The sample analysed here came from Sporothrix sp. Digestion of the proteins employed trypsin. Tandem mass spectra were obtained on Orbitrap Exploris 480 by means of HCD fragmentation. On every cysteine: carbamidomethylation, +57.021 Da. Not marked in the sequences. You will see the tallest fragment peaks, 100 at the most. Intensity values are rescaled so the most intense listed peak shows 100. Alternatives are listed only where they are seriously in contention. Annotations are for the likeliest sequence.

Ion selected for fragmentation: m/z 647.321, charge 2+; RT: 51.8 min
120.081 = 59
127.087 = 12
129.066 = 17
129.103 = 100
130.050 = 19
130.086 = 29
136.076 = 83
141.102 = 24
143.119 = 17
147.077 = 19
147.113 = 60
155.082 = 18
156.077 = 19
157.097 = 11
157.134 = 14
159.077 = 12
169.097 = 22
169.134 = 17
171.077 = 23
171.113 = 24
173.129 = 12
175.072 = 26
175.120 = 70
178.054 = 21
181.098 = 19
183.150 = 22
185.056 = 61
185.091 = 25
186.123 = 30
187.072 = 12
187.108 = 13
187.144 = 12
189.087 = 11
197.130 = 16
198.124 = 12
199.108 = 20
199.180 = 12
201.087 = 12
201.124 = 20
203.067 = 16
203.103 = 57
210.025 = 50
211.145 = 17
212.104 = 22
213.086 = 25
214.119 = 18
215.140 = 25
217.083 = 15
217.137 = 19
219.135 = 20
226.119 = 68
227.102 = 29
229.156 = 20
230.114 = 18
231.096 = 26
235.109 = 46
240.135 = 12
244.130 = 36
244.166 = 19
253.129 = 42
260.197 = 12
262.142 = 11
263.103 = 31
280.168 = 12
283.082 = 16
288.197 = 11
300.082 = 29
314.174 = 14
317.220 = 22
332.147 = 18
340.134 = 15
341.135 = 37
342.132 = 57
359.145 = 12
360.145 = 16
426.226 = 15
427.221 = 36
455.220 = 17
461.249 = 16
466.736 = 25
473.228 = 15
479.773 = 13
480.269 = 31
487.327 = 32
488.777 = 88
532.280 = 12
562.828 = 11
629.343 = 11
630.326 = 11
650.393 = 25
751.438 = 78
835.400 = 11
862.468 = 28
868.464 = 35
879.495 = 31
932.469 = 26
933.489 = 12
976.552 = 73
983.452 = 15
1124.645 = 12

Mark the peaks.
147.113 (y1 +K) | 260.197 (y2 +I) | 317.220 (y3 +G) | 487.327 (y5 +GL) | 650.393 (y6 +Y) | 751.438 (y7 +T) | 879.495 (y8 +Q) | 976.552 (y9 +P) | 488.777 (y9^2+) | 203.067 (b2 +DS) | 129.103 (y1-18) | 130.086 (y1-17) | 862.468 (y8-17) | 479.773 (y9-18^2+) | 480.269 (y9-17^2+) | 185.056 (b2-18) | 300.082 (b3-18) | 175.072 (a2) | 136.076 (Y immonium)

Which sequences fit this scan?
- DSDPQTYGLGIK, 0.99

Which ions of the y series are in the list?
y1, y2, y3, y5, y6, y7, y8 and y9.

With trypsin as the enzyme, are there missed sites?
None present.